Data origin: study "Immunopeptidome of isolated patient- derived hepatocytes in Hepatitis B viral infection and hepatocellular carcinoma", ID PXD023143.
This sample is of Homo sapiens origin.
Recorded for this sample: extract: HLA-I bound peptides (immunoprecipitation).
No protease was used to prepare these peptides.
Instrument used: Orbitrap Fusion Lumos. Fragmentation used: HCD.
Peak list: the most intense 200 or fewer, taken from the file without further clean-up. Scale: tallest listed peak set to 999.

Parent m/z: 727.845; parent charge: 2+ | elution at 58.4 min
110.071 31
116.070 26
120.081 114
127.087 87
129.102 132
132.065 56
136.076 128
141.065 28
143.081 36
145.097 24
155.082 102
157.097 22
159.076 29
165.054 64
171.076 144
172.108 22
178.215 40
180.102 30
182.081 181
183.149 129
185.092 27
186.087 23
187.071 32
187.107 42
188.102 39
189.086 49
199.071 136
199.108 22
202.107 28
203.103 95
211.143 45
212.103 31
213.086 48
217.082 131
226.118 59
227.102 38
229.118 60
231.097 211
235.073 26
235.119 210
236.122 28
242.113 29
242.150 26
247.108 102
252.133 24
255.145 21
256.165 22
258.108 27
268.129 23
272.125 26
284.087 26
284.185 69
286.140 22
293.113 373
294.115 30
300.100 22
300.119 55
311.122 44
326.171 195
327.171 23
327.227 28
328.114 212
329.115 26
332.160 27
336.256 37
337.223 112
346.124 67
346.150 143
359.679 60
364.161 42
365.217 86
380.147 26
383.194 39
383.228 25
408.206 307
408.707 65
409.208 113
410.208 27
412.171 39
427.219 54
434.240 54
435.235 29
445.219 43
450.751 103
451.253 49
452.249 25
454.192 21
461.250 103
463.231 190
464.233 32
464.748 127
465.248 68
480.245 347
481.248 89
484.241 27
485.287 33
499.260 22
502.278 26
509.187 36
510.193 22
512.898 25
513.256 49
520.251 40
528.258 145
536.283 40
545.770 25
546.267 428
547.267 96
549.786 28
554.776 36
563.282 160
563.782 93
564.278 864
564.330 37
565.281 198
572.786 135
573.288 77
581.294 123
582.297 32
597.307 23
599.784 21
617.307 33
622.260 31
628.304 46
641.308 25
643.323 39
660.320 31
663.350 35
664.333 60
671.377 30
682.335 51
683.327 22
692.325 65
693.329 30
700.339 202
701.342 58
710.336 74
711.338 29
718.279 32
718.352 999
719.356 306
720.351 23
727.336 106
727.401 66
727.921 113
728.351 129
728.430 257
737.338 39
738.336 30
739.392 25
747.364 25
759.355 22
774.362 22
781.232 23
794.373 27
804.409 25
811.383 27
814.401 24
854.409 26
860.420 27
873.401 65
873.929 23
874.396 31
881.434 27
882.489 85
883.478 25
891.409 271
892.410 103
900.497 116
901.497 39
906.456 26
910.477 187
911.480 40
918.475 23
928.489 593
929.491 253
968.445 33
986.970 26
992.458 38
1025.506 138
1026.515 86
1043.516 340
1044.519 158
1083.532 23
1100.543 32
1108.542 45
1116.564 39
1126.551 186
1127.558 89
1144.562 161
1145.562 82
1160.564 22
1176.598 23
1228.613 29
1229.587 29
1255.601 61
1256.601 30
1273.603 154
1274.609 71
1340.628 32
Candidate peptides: {"HPEVTPGPIDTEY": "99%"}
Explained intensity: 70% | Bonds covered: 10 of 12 | Neutral mass: 1453.675 Da | Order not fixed by the main ion series: H1-P2, P6-G7
Peak annotations: 718.352 b7, 564.278 b5, 928.489 b9, 546.267 b5-H2O, 293.113 y2-H2O, 480.245 internal PGPID, 1043.516 b10, 408.206 b8 2+, 719.356 b7 isotope, 891.409 y8, 929.491 b9 isotope, 328.114 internal DTE-H2O, 231.097 internal TE, 235.119 b2, 700.339 b7-H2O, 565.281 b5 isotope, 326.171 internal PEV, 463.231 b4, 910.477 b9-H2O, 1126.551 b11-H2O, 182.081 y1, 1144.562 b11, 1044.519 b10 isotope, 1273.603 b12, 346.150 b3-H2O, 1025.506 b10-H2O, 199.071 internal DT-H2O, 572.786 b11 2+, 217.082 internal DT, 183.149 internal PI-CO, 136.076 imm. Y, 464.748 b9 2+, 581.294 internal PEVTPG, 900.497 a9, 892.410 y8 isotope, 155.082 internal PG, 547.267 b5-H2O isotope, 203.103 internal TE-CO, 481.248 internal PGPID isotope, 1127.558 b11-H2O isotope, 127.087 internal PG-CO, 1026.515 b10-H2O isotope, 365.217 internal PGPI, 1145.562 b11 isotope, 573.288 b11 2+ isotope, 1274.609 b12 isotope, 465.248 b9 2+ isotope, 346.124 internal DTE, 408.707 b8 2+ isotope, 873.401 y8-H2O, 1255.601 b12-H2O, 229.118 internal EV, 359.679 b7 2+, 701.342 b7-H2O isotope, 427.219 internal PEVT, 189.086 internal DT-CO, 513.256 b10-H2O 2+, 213.086 internal TE-H2O, 628.304 b12-H2O 2+, 211.143 internal PI, 311.122 y2, 445.219 b4-H2O, 364.161 b3, 911.480 b9-H2O isotope, 536.283 a5, 737.338 y6, 901.497 a9 isotope, 383.194 internal GPID, 643.323 b6-H2O, 1116.564 a11, 412.171 y3, 992.458 y9, 227.102 internal PE, 509.187 y4-H2O, 464.233 b4 isotope, 582.297 internal PEVTPG isotope, 874.396 y8-H2O isotope, 110.071 imm. H, 738.336 y6 isotope, 294.115 y2-H2O isotope, 1256.601 b12-H2O isotope, 435.235 a4, 236.122 b2 isotope, 329.115 internal DTE-H2O isotope, 252.133 internal PGP, 327.171 internal PEV isotope, 510.193 y4-H2O isotope, 199.108 internal TP